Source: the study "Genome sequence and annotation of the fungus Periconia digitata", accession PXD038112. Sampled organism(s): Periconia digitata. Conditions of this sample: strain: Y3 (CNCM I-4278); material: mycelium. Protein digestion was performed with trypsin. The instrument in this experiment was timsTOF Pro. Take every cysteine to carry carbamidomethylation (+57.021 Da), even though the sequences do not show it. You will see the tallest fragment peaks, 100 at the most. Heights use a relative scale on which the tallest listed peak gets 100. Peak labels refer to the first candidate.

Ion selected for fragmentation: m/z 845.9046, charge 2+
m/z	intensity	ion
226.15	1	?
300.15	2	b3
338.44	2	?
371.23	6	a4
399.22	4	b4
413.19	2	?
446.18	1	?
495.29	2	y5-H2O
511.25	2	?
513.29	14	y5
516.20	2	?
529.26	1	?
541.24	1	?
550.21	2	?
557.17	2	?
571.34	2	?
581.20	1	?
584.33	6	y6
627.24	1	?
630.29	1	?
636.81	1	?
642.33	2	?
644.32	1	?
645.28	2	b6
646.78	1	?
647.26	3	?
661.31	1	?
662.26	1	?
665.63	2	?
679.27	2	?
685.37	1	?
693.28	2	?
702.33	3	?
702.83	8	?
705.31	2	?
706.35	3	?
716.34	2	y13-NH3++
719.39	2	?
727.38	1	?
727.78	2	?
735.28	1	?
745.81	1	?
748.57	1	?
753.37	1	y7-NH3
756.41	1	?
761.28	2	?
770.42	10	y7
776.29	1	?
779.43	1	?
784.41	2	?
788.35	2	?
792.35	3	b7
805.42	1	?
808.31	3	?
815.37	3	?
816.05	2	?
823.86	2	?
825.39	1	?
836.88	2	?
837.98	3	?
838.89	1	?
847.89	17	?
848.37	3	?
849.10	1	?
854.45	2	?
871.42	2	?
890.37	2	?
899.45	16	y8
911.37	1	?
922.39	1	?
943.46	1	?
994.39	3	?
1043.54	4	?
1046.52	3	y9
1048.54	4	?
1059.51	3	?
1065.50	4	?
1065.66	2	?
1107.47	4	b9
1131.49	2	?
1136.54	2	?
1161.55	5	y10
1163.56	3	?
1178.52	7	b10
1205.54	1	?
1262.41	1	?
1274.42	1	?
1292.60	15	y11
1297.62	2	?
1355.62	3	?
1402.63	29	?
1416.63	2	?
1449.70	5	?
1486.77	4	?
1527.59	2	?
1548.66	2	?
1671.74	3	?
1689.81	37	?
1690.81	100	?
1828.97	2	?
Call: IEGVMDFEWAPATPK
Certainty: 99%
Mods: none | Calculated monoisotopic mass: 1689.8072 Da | Explained intensity: 23%